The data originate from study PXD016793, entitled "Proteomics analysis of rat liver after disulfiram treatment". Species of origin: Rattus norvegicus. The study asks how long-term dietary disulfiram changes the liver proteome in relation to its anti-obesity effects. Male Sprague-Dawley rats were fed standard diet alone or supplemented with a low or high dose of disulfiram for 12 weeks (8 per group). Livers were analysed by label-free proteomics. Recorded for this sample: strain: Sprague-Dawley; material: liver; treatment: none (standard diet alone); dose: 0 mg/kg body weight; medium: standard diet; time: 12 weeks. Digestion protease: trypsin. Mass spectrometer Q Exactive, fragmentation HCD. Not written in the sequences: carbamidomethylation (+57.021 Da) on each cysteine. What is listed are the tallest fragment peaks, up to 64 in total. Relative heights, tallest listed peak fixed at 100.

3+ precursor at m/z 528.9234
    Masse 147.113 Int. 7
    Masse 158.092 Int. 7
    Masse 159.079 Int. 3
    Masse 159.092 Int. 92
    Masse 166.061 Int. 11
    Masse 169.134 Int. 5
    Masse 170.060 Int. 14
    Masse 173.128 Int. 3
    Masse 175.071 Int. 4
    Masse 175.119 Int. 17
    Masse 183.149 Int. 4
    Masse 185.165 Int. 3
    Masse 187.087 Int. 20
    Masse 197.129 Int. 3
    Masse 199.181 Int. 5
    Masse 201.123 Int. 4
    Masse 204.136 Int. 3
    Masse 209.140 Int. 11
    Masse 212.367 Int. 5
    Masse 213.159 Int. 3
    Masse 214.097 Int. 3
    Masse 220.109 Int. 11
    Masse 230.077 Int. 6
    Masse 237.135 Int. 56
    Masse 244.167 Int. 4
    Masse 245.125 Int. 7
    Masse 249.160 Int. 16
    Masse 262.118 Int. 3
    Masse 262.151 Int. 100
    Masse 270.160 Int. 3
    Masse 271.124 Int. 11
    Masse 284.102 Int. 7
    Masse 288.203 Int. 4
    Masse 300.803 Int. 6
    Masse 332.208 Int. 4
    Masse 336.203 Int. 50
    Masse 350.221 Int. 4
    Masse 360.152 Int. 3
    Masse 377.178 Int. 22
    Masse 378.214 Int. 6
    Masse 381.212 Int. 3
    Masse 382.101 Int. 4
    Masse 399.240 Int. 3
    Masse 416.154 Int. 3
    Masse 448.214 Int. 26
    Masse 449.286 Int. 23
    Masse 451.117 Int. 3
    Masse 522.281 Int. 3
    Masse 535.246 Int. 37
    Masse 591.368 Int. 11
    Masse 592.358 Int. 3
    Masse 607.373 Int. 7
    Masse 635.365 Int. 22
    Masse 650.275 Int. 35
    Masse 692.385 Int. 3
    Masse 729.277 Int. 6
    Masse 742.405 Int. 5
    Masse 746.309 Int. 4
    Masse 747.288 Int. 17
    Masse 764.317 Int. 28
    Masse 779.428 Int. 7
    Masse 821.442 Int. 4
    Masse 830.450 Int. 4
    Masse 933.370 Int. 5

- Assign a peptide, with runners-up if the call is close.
  1. VHVLWWNDSADSR (near certain, 99%)

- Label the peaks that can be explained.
  158.092: y1-NH3+, 159.092: imm(W), 175.119: y1+, 185.165: int VL-CO, 209.140: a2+, 213.159: int VL, 230.077: int ND, 237.135: b2+, 245.125: y2-NH3+, 262.151: y2+, 336.203: b3+, 350.221: int HVL, 360.152: y3-NH3+, 377.178: y3+, 399.240: int VLW, 416.154: int WND, 448.214: y4+, 449.286: b4+, 535.246: y5+, 607.373: a5+, 635.365: b5+, 650.275: y6+, 746.309: y7-H2O+, 747.288: y7-NH3+, 764.317: y7+, 821.442: b6+, 933.370: y8-NH3+

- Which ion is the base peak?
  m/z 262.151 = y2+; the last 2 residues (SR), charge 1+.

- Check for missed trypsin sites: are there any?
  Missed sites: 0.

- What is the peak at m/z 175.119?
  m/z 175.119: y1+, the last residue (R), charge 1+.